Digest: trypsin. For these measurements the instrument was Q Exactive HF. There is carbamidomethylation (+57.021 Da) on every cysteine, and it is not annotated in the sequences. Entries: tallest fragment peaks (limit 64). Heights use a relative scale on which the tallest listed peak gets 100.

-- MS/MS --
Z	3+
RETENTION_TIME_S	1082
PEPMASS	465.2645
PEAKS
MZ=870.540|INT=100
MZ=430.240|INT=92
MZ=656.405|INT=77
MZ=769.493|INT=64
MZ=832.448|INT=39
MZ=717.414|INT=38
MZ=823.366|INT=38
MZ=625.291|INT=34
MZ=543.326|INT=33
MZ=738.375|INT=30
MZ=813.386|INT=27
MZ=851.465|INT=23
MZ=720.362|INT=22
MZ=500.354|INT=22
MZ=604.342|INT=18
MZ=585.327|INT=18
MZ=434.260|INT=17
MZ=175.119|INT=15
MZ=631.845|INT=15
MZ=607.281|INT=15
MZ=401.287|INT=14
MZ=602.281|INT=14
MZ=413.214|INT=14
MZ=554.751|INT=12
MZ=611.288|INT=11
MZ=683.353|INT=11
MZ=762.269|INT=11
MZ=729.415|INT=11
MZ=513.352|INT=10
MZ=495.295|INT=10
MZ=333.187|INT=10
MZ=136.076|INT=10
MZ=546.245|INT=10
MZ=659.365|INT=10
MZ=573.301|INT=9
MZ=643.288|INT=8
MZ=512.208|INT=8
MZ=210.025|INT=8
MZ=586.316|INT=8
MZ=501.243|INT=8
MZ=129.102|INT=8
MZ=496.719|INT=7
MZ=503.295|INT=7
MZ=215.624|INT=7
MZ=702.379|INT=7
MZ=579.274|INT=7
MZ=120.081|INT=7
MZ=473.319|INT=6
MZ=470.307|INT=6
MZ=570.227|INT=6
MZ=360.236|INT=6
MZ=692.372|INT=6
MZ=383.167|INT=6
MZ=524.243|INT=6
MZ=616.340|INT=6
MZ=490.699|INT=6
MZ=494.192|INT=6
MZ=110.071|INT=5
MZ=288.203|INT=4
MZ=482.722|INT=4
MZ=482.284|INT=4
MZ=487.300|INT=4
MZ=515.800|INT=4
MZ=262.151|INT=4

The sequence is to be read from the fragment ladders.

Precursor (3+) at m/z 465.2645: neutral mass 1392.772 Da.

y series, C-terminal end first, starting from the mass of water plus a proton (19.018):
y1 175.119: +156.101 = R
y2 262.151: +87.032 = S
y3 333.187: +71.036 = A
y4 430.240: +97.053 = P
y5 543.326: +113.086 = L/I
y6 656.405: +113.079 = L/I
y7 769.493: +113.088 = L/I
y8 870.540: +101.047 = T
MH+ exceeds the last y ion by 523.24, corresponding to residues not identified by this step

For the b series, read from the N-terminus and start from a proton (1.007):
b? 524.243: +523.236 = residues not identified by this step
b? 625.291: +101.048 = T
b? 738.375: +113.084 = L/I
b? 851.465: +113.090 = L/I

Result: <gap 523.236>TLLLPASR, incomplete where a mass is shown. L is written for L/I.

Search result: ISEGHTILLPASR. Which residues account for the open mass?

ISEGH weighs 523.239, for the gap of 523.236.
Total: 1392.773 Da calculated, 1392.772 Da from the precursor.

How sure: high, 99%
Assigned peaks: 175.119 [y1]; 262.151 [y2]; 333.187 [y3]; 430.240 [y4]; 215.624 [y4++]; 543.326 [y5]; 656.405 [y6]; 769.493 [y7]; 870.540 [y8]; 524.243 [b5]; 625.291 [b6]; 738.375 [b7]; 851.465 [b8]; 413.214 [y4-NH3]; 495.295 [y9-H2O++]; 631.845 [y12-H2O++]; 607.281 [b6-H2O]; 720.362 [b7-H2O]; 110.071 [Imm-H]